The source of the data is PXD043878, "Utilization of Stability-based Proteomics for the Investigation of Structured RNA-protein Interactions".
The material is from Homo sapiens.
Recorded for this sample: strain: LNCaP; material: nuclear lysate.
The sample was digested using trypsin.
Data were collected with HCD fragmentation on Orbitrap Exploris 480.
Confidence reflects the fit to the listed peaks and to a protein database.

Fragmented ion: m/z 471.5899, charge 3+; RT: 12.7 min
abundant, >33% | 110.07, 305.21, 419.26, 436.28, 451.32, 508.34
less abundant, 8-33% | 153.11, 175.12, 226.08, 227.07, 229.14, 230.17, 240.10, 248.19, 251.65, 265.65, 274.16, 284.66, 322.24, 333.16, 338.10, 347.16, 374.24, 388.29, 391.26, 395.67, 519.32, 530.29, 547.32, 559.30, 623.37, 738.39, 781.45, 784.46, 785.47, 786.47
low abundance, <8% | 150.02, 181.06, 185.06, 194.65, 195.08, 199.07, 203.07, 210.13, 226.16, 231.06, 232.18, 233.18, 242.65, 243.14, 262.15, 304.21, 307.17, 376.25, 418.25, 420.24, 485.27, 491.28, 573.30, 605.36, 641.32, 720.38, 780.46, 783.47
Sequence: [+304.2071]-NQQDDGK[+304.2071] [0.99]
Modifications: a TMTpro tag on the N-terminus and a TMTpro tag on K7
Chemical formula: C46[13C]14H99N13[15N]4O21
Calculated mass: 1411.7553 Da
Precursor error: -5.2 ppm
Matched intensity: 43%
Cleavages seen: 6 of 6
Protein's organism: Homo sapiens
Observed mass: 1411.748 Da
Stretches of unproven order: none
Peak identities:
451.32: y1 +K[+304.2071]
226.16: y1^2
508.34: y2 +G
623.37: y3 +D
738.39: y4 +D
419.26: b1 +[+304.2071]-N
547.32: b2 +Q
605.36: y3-18
720.38: y4-18
530.29: b2-17
391.26: a1
519.32: a2
305.21: whole tag